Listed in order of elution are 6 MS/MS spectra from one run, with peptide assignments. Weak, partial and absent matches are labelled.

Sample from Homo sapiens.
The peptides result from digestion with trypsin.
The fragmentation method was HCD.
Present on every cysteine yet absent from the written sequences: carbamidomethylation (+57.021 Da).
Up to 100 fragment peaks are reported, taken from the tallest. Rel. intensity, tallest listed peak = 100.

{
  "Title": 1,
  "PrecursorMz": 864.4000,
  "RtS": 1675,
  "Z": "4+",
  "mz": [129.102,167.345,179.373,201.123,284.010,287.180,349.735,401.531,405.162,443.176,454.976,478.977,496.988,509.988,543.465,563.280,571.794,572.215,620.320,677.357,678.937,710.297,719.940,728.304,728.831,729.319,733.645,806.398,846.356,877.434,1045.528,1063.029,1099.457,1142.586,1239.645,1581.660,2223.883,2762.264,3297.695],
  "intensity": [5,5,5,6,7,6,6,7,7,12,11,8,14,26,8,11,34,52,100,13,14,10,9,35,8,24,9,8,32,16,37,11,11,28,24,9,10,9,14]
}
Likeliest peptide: EVAENQQNQSSDPEEEKGSQPPPAAESQSSLR at M+1 (60%)
Fragment matches:
201.123: a2
563.280: y11-17^2
571.794: y11^2
620.320: y12^2
677.357: y6
806.398: y7
877.434: y8
1045.528: y10
1099.457: b20-17^2
1142.586: y11
1239.645: y12

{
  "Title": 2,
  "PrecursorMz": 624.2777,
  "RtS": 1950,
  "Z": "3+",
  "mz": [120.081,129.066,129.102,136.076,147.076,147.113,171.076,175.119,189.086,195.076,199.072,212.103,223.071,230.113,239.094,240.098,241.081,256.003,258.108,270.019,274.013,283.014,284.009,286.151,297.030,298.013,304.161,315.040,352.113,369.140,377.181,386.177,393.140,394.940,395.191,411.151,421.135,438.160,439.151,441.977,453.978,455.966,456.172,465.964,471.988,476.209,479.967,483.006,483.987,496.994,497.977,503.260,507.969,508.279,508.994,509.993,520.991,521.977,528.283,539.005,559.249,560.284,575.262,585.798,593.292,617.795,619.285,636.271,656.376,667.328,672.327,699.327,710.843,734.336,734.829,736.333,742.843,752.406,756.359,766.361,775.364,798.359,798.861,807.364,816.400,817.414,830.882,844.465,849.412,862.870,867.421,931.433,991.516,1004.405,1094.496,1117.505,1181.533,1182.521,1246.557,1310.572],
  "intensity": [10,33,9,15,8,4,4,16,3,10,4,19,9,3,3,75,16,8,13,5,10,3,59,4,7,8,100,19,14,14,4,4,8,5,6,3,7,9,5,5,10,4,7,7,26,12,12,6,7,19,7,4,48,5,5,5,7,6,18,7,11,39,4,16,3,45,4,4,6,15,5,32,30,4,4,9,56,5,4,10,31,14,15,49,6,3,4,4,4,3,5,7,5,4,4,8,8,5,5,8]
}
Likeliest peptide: EQESYDNRLLM[Oxidation]GDER (99%)
Calculated mass: 1869.8163 Da
Error: -2.7 ppm
Bond coverage: 11 of 14
Species: Homo sapiens
Fragment matches:
136.076: Y immonium
175.119: y1
230.113: a2
240.098: b2-18
241.081: b2-17
258.108: b2
286.151: y2-18
304.161: y2
369.140: b3-18
386.177: DNR internal
393.140: YDN internal
456.172: b4-18
476.209: y4
503.260: y8^2
528.283: y9-64^2
559.249: b9-18^2
560.284: y9^2
585.798: y10-64^2
617.795: y10^2
667.328: y11-64^2
672.327: y6-64
699.327: y11^2
710.843: y12-64^2
734.336: y12-17^2
736.333: y6
742.843: y12^2
775.364: y13-64^2
798.359: y13-18^2
798.861: y13-18^2 13C
807.364: y13^2
849.412: y7
1004.405: b8-18

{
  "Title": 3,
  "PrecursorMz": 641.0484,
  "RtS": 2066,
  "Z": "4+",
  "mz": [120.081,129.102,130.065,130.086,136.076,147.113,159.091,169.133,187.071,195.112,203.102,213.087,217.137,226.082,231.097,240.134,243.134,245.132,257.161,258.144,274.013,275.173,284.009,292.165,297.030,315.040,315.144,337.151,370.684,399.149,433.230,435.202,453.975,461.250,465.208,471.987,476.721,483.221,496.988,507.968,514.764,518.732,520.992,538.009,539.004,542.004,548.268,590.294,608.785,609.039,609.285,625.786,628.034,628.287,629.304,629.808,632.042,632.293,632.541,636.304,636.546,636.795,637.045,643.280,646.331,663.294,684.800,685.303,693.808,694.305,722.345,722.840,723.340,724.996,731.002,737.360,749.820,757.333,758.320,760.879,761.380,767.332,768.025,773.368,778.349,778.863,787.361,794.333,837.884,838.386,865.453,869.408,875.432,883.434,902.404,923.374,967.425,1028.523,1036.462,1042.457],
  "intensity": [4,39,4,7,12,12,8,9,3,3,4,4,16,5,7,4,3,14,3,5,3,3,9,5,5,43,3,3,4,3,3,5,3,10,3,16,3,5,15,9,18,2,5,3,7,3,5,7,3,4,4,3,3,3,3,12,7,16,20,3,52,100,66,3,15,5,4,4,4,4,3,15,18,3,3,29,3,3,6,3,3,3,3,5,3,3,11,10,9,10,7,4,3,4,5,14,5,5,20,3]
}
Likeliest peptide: ENKEKEETEGETEYKFEWQK (99%)
Calculated mass: 2560.1605 Da
Error: +1.5 ppm
Bond coverage: 14 of 19
Species: Homo sapiens
Fragment matches:
120.081: F immonium
129.102: y1-18
130.086: y1-17
136.076: Y immonium
147.113: y1
159.091: W immonium
187.071: EG internal
203.102: ET-28 internal
213.087: ET-18 internal
226.082: b2-18
231.097: ET internal
257.161: y2-18
258.144: y2-17
275.173: y2
292.165: YK internal
315.144: WQ internal
370.684: b6-18^2
433.230: y6^2
435.202: b7-18^2
461.250: y3
483.221: b4-18
514.764: y7^2
590.294: y4
608.785: y19^4
609.039: y19^4 13C
609.285: y19^4 13C2
629.808: y9^2
636.546: precursor-18^4
636.795: precursor-17^4
637.045: precursor-17^4 13C
643.280: b11-18^2
693.808: b12-18^2
694.305: b12-18^2 13C
722.840: y11^2
723.340: y11^2 13C
737.360: y5
758.320: b13-18^2
767.332: b13^2
773.368: y18^3
778.349: y12-18^2
787.361: y12^2
837.884: y13^2
838.386: y13^2 13C
865.453: y6
869.408: b7-18
902.404: y14^2
1028.523: y7
1042.457: b17-17^2

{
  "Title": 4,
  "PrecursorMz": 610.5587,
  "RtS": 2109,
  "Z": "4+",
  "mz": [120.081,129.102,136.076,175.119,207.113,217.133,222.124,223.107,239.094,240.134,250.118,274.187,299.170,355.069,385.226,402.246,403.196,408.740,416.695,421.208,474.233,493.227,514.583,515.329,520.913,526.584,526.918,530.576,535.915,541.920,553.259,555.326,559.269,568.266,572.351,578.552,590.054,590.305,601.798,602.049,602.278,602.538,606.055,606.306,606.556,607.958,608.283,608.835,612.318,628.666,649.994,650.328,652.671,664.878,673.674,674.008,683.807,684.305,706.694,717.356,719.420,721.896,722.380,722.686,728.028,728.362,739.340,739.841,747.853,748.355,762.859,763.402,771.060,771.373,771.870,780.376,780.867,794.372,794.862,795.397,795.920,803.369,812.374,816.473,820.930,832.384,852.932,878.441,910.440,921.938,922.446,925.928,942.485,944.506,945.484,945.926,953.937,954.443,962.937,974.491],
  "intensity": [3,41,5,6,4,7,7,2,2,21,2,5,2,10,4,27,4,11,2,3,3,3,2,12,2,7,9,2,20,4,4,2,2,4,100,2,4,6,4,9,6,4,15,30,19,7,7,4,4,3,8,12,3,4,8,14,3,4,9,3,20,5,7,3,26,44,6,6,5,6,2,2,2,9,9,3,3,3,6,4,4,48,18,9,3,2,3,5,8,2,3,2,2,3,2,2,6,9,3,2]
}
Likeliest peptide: EKYAKDDM[Oxidation]NIRDQPFGIQVR (99%)
Calculated mass: 2438.2012 Da
Error: +1.8 ppm
Bond coverage: 14 of 19
Species: Homo sapiens
Fragment matches:
120.081: F immonium
136.076: Y immonium
175.119: y1
240.134: b2-18
274.187: y2
299.170: GIQ internal
402.246: y3
403.196: b3-18
408.740: y7^2
416.695: b7-18^2
421.208: b3
474.233: b4-18
515.329: y4
541.920: b13^3
555.326: y5-17
572.351: y5
606.055: precursor-18^4
606.306: precursor-17^4
606.556: precursor-17^4 13C
649.994: y16^3
650.328: y16^3 13C
664.878: y11^2
673.674: y17^3
674.008: y17^3 13C
717.356: b6-18
719.420: y6
721.896: y12^2
722.686: b18^3
728.028: y18^3
728.362: y18^3 13C
739.340: b12-18^2
739.841: b12-18^2 13C
803.369: b13-18^2
812.374: b13^2
816.473: y7
820.930: y14-64^2
832.384: b7-18
852.932: y14^2
878.441: y15-64^2
910.440: y15^2
925.928: b15-17^2
942.485: y16-64^2
953.937: b16-18^2
954.443: b16-18^2 13C
962.937: b16^2
974.491: y16^2

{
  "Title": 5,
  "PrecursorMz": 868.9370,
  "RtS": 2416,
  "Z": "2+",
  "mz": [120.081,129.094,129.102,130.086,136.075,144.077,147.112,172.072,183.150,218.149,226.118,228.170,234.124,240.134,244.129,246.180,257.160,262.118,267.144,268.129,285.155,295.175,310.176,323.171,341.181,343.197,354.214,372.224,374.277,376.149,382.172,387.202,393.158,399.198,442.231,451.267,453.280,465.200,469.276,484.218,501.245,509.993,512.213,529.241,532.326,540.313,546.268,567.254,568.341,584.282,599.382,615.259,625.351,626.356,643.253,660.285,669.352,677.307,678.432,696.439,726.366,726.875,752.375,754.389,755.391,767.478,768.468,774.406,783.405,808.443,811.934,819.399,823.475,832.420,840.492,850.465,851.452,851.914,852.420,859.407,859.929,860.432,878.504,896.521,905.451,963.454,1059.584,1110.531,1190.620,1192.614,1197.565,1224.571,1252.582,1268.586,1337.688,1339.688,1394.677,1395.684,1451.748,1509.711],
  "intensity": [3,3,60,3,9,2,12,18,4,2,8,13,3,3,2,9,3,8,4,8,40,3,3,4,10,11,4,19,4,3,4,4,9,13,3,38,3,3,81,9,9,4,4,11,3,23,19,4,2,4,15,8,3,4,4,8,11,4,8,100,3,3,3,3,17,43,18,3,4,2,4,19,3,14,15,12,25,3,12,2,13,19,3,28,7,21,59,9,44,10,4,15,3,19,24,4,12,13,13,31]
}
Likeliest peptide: VKN[Deamidated]GLNFMYEAPPGAK (99%)
Calculated mass: 1735.8603 Da
Error: -0.5 ppm
Bond coverage: 13 of 15
Species: Homo sapiens
Fragment matches:
120.081: F immonium
129.102: y1-18
130.086: y1-17
136.075: Y immonium
147.112: y1
218.149: y2
226.118: PGA internal
228.170: b2
257.160: y3-18
285.155: GLN internal
323.171: APPG internal
343.197: b3
354.214: y4-18
372.224: y4
393.158: NFM internal
469.276: y5
540.313: y6
669.352: y7
774.406: b7
819.399: y15^2
832.420: y8
859.929: precursor-18^2
860.432: precursor-17^2
905.451: b8
963.454: y9
1110.531: y10
1197.565: b10
1224.571: y11
1268.586: b11
1394.677: y13
1395.684: y13 13C
1509.711: y14

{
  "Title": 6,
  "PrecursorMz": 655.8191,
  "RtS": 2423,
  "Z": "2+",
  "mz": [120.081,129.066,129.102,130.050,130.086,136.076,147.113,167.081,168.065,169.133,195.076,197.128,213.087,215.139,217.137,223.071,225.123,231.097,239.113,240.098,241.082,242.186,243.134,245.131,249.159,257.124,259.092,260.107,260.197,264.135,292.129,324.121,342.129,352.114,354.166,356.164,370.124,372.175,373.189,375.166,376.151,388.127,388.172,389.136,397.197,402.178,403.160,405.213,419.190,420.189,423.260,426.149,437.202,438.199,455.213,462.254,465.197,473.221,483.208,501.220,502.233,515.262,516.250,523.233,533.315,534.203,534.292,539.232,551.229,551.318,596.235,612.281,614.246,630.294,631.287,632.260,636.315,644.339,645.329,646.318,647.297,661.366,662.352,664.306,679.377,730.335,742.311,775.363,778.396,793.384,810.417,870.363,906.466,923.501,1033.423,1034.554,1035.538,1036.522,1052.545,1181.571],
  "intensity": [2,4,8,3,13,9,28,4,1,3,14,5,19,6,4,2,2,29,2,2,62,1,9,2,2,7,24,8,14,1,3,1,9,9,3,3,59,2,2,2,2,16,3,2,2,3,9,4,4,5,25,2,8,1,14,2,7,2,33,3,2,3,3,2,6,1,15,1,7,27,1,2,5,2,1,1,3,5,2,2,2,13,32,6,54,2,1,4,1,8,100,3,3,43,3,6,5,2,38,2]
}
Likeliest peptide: Q[Deamidated]EELMQQYLK (99%)
Calculated mass: 1309.6224 Da
Error: +0.9 ppm
Bond coverage: 8 of 9
Species: Homo sapiens
Fragment matches:
129.102: y1-18
130.086: y1-17
136.076: Y immonium
147.113: y1
215.139: EL-28 internal
217.137: LM-28 internal
225.123: EL-18 internal
231.097: a2
241.082: b2-18
242.186: y2-18
243.134: EL internal
245.131: LM internal
257.124: QQ internal
259.092: b2
260.107: MQ internal
260.197: y2
264.135: QY-28 internal
292.129: QY internal
354.166: EEL-18 internal
370.124: b3-18
372.175: EEL internal
373.189: LMQ internal
397.197: y6-17^2
405.213: QYL internal
420.189: QQY internal
423.260: y3
462.254: y7^2
473.221: a4
483.208: b4-18
501.220: b4
502.233: ELMQ internal
534.292: y4-17
551.229: MQQY internal
551.318: y4
614.246: b5-18
632.260: b5
662.352: y5-17
679.377: y5
742.311: b6-18
793.384: y6-17
810.417: y6
870.363: b7-18
906.466: y7-17
923.501: y7
1033.423: b8-18
1052.545: y8